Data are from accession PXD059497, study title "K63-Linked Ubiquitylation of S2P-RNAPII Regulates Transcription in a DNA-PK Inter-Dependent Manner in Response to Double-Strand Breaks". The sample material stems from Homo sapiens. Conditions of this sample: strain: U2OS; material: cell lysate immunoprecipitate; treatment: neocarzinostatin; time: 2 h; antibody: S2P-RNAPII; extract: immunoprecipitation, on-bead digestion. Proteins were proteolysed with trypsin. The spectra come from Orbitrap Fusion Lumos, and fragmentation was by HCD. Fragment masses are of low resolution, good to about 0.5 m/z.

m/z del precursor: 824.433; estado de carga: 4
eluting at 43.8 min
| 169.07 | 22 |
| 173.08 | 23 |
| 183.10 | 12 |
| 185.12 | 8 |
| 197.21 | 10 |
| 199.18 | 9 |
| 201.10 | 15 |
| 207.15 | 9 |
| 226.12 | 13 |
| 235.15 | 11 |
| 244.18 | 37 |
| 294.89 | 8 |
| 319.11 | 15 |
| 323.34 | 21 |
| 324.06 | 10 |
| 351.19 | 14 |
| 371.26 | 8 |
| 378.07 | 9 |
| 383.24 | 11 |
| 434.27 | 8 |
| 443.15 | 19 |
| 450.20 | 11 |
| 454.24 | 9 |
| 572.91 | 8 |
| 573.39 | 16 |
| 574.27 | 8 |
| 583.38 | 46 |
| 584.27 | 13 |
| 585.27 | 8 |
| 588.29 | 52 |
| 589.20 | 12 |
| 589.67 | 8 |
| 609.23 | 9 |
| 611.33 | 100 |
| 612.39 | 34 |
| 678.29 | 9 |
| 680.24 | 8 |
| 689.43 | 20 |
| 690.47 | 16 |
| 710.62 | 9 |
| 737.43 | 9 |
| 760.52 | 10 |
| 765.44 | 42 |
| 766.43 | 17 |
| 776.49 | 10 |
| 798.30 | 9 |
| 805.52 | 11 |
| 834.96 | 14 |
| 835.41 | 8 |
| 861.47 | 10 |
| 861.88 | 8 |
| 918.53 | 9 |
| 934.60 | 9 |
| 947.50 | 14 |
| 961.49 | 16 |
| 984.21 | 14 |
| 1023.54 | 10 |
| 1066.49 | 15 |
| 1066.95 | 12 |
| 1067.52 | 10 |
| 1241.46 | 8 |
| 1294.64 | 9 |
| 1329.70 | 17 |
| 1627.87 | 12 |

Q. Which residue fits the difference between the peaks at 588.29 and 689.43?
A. The distance between the peaks is 101.14, which fits the residue mass of threonine (T), 101.05.

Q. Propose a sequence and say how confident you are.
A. RASAGPAPGPVVTAEGLHPSLPSPTGNSTPLGSSK
Confidence: 99%

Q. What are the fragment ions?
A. [(611.33, "b7"), (588.29, "y6"), (583.38, "a7 or b19-H2O(3+)"), (765.44, "b9"), (612.39, "b7 13C"), (689.43, "y7"), (443.15, "b5"), (1329.70, "y14"), (961.49, "b11"), (573.39, "y12(2+)"), (834.96, "b18(2+)"), (947.50, "y10"), (589.20, "y6 13C"), (383.24, "b9(2+)"), (776.49, "y8"), (1294.64, "y27(2+) or b28-H2O(2+)"), (737.43, "a9"), (378.07, "y4"), (294.89, "y6(2+)"), (589.67, "b19(3+)")]

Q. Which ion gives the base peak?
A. The peak at m/z 611.33 comes from b7, that is, the first 7 residues (RASAGPA), charge 1+.